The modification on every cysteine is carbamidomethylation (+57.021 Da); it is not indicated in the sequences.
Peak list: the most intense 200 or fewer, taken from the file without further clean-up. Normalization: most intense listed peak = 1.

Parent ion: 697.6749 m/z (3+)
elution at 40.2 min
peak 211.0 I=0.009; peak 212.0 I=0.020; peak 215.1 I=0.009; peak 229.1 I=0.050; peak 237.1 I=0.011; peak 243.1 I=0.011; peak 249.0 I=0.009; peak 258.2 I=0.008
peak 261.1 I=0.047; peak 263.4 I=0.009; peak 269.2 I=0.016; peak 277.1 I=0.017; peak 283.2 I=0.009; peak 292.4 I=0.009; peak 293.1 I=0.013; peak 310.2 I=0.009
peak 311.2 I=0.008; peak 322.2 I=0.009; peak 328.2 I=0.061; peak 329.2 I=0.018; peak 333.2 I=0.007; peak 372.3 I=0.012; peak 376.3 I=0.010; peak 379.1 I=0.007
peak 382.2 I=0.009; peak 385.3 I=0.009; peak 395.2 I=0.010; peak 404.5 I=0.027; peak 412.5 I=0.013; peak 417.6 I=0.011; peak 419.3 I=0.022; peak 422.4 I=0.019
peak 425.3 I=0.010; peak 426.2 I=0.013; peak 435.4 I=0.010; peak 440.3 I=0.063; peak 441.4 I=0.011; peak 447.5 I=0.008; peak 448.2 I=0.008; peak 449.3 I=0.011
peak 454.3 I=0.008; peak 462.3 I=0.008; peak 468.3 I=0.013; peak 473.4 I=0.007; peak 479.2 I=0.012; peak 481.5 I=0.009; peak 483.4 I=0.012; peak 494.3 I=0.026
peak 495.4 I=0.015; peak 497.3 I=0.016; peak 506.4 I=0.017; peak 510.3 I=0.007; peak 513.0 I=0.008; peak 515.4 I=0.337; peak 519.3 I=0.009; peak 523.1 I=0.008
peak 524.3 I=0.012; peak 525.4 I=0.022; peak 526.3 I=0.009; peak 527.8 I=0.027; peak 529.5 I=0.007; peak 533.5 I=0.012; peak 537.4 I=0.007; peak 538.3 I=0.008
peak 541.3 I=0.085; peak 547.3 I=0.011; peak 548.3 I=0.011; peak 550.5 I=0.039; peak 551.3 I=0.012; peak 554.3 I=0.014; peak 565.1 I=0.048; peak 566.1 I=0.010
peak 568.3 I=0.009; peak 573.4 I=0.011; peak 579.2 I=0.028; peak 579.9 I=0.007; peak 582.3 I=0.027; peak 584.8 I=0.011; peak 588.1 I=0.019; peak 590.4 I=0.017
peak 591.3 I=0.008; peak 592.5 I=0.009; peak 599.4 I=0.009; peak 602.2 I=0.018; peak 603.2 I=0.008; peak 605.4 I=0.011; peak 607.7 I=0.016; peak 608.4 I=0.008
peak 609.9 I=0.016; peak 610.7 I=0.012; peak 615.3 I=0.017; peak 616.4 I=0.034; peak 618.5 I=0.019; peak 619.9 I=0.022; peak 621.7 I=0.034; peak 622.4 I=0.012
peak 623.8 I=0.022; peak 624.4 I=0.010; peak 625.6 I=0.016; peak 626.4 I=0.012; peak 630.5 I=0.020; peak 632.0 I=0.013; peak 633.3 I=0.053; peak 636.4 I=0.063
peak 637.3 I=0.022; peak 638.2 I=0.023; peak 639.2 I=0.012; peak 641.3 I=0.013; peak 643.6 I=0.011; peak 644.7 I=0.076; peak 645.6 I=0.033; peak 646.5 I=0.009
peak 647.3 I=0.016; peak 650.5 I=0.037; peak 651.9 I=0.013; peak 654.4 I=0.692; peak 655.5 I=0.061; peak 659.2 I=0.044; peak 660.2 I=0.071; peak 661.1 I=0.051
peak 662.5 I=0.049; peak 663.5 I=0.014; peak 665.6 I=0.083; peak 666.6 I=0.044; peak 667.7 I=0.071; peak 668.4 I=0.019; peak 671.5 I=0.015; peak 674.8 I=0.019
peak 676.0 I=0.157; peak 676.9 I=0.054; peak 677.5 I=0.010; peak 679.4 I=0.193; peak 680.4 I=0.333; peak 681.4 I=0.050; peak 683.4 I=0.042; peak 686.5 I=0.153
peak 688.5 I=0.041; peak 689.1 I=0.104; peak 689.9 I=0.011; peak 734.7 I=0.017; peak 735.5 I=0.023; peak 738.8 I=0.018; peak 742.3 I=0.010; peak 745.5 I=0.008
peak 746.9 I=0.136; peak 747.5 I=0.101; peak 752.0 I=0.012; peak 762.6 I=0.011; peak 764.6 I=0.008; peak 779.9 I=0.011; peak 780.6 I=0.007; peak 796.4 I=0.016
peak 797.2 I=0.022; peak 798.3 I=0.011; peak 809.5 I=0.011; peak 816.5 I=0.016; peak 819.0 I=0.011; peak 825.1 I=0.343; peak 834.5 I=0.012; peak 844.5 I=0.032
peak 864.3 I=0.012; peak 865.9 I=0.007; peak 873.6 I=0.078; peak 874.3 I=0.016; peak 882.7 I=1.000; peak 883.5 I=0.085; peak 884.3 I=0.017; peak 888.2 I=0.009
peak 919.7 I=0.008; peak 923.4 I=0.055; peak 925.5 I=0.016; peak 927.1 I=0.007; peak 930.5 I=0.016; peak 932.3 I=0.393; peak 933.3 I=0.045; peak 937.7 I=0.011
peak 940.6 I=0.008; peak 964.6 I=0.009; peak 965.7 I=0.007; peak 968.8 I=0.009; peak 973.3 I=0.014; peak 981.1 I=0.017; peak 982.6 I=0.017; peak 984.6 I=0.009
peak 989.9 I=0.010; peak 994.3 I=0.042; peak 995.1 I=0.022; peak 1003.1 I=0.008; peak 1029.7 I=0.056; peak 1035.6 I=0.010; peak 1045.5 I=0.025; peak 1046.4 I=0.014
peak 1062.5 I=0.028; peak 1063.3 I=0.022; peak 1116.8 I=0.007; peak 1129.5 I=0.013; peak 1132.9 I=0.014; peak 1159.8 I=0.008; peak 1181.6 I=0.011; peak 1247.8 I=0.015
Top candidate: NNVDGVYNADPRKDESAVK - 99%
PTMs: none
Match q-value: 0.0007
Protein's organism: Bacillus subtilis
Neutral mass: 2090.003 Da
Ion assignments: 882.7 (y16^2), 932.3 (y17^2), 825.1 (y15^2), 515.4 (y9^2), 746.9 (y13^2), 665.6 (y12^2), 328.2 (b3), 1029.7 (y9), 229.1 (b2), 844.5 (b15^2), 1062.5 (b10), 582.3 (b6-NH3), 1063.3 (b10+i)

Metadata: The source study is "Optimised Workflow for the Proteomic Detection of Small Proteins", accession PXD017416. Biological source: Bacillus subtilis subsp. subtilis str. 168. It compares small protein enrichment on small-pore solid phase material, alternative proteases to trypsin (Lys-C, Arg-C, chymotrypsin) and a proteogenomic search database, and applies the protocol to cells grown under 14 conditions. Sample conditions: strain: 168 trp+; material: cells; extract: Lys-C digest; method: LTQ Orbitrap Elite, CID. Proteins were subjected to digestion with trypsin. MS2 fragmentation method: CID. Fragments were measured at unit resolution, so match them within 0.5 m/z.